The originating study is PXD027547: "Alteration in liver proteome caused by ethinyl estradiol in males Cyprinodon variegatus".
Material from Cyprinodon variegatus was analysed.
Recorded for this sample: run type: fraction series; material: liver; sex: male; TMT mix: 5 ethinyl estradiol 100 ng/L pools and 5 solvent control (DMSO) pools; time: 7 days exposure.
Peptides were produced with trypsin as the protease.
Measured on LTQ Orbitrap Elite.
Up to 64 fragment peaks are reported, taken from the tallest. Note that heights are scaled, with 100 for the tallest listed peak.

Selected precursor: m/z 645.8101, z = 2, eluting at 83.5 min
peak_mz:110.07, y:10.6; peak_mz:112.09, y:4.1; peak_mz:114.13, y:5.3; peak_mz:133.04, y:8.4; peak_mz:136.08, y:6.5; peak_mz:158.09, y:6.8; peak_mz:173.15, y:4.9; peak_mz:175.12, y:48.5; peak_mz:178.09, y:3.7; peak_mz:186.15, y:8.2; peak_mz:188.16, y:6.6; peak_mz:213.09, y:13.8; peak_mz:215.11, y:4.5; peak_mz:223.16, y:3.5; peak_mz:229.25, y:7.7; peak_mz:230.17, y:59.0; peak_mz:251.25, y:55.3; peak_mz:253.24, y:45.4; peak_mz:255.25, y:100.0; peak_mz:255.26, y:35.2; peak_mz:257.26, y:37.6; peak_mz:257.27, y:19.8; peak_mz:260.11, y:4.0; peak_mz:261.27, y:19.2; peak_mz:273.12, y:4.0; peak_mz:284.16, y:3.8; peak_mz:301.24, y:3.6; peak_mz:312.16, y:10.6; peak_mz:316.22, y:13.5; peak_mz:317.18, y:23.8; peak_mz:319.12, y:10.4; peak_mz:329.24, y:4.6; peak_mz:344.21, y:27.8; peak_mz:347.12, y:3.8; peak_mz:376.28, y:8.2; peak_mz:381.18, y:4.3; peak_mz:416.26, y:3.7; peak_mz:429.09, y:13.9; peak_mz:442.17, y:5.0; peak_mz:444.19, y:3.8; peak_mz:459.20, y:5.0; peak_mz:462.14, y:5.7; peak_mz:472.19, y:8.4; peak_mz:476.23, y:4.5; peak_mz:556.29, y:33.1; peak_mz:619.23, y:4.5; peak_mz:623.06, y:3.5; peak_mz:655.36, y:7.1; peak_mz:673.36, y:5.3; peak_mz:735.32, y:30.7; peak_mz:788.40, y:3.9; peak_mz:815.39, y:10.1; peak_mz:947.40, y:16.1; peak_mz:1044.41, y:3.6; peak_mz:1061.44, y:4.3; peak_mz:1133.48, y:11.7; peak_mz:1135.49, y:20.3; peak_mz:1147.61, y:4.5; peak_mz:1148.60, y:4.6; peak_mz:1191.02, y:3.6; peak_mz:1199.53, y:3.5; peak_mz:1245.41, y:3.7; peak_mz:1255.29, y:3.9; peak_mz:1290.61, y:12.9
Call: [TMT6plex]-NPDVC[Carbamidomethyl]WDR (0.98)
Modified residues: a TMT 6/10/11-plex tag on the N-terminus and carbamidomethylation on C5; Monoisotopic mass: 1289.6026 Da; Explained intensity: 37%; From protein: Cytochrome c oxidase subunit NDUFA4 (A0A3Q2CG28); Protein's organism: Cyprinodon variegatus; Neutral mass: 1289.606 Da; Order taken from the database: P2-D3, W6-D7
Labelled peaks: [(112.09, "imm R-NH3"), (133.04, "imm C(cam)"), (158.09, "y1-NH3"), (175.12, "y1"), (230.17, "cleaved tag"), (273.12, "y2-NH3"), (312.16, "int PDV"), (316.22, "a1"), (344.21, "b1"), (459.20, "y3-NH3"), (462.14, "int C[Carbamidomethyl]WD"), (472.19, "int PDVC[Carbamidomethyl]"), (476.23, "y3"), (556.29, "b3"), (619.23, "y4-NH3"), (655.36, "b4"), (735.32, "y5"), (815.39, "b5"), (947.40, "y7"), (1290.61, "parent")]